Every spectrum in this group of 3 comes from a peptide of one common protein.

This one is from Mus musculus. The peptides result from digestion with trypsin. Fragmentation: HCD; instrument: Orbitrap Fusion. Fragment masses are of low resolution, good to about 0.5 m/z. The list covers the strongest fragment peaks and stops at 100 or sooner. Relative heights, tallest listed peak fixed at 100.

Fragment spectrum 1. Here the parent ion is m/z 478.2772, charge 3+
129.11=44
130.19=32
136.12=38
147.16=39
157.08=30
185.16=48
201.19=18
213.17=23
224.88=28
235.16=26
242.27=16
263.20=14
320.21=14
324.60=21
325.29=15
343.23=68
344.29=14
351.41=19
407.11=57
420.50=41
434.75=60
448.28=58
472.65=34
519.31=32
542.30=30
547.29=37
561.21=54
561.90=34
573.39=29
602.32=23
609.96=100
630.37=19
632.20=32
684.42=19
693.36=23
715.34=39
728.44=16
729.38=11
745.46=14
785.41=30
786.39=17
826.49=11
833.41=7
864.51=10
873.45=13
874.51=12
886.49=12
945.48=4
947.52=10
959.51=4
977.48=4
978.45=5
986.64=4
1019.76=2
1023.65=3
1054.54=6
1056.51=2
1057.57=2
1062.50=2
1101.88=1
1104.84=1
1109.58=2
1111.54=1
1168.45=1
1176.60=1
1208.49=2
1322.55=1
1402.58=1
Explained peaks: y1 +K = 147.16, y3 +PV = 343.23, y6 +DLL = 684.42, y7 +T = 785.41, y8 +T = 886.49, b2 +RY = 320.21, b3 +Q = 448.28, b3++ = 224.88, b4 +V = 547.29, b5++ +T = 324.60, b7 +TD = 864.51, b8 +L = 977.48, b8-H2O = 959.51, a4 = 519.31, a1 or y1-H2O = 129.11, parent-H2O+++ = 472.65, immonium Y = 136.12, y7 iso1 = 786.39
Candidates, best first:
#1 RYQVTTDLLPVK, secure, 99%

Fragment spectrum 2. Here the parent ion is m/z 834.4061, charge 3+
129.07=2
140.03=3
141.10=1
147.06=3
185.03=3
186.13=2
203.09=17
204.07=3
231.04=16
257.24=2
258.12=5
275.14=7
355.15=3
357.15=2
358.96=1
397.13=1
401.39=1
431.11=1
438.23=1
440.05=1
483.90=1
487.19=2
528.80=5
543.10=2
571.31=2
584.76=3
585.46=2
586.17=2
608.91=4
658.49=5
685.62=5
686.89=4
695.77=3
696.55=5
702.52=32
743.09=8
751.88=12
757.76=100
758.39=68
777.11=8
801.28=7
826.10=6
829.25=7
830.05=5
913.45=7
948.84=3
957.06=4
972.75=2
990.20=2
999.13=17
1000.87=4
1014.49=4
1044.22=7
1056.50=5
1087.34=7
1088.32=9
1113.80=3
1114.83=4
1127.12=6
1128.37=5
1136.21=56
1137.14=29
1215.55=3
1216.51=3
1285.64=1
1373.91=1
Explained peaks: y1 +K = 147.06, y2 +Q = 275.14, y4 +PD = 487.19, y6 +NT = 702.52, y9++ +PKE = 528.80, y10++ +I = 585.46, y16++ = 913.45, y17++ +S = 957.06, y19++ +SS = 1044.22, y21++ +PS = 1136.21, y21+++ = 757.76, b2 +TE = 231.04, y2-NH3 = 258.12, y21-H2O++ = 1127.12, y21-H2O+++ = 751.88, b19-H2O++ = 999.13, a2 = 203.09
Candidates, best first:
#1 TEPSSSSAEVNKDIPKENTPDQK, secure, 99%

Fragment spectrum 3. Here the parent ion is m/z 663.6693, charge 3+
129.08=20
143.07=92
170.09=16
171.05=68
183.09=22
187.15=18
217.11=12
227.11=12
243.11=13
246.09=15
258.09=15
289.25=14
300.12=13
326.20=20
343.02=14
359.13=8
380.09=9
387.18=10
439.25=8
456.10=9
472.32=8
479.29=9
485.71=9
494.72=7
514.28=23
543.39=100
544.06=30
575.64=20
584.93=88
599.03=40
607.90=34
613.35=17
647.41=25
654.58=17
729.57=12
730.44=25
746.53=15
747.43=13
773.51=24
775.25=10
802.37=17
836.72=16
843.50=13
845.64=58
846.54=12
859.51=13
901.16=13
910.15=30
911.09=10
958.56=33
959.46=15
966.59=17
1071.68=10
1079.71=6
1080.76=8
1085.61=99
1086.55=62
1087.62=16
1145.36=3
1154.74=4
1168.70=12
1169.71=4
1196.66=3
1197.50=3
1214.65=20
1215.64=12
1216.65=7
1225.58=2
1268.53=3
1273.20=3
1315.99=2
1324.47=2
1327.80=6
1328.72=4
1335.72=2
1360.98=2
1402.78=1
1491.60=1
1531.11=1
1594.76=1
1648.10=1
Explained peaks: y2 +NR = 289.25, y5 +KTE = 647.41, y6 +V = 746.53, y7 +L = 859.51, y8++ +E = 494.72, y9 +P = 1085.61, y9++ = 543.39, y10 +E = 1214.65, y10++ = 607.90, y11 +L = 1327.80, y13++ +SM = 773.51, y14++ +G = 802.37, y15++ +S = 845.64, y16++ +E = 910.15, y17++ +L = 966.59, b2 +GL = 171.05, b3 +E = 300.12, b4 +S = 387.18, b8 = 775.25, y10-H2O = 1196.66, y10-H2O++ = 599.03, y16-H2O++ = 901.16, b12-H2O = 1225.58, b12-H2O++ = 613.35, a2 = 143.07, a4 = 359.13, y9 iso1 = 1086.55, y10-H2O iso1 = 1197.50, y10 iso1 = 1215.64, y11 iso1 = 1328.72
Candidates, best first:
#1 GLESGSMLEPELVKTENR, secure, 99%

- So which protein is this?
  Ubiquitin carboxyl-terminal hydrolase 29 (Usp29, Q9ES63).

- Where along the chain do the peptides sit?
  TEPSSSSAEVNKDIPKENTPDQK (178-200), RYQVTTDLLPVK (509-520), GLESGSMLEPELVKTENR (612-629).

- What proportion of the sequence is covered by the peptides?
  53 of 869 residues (6%).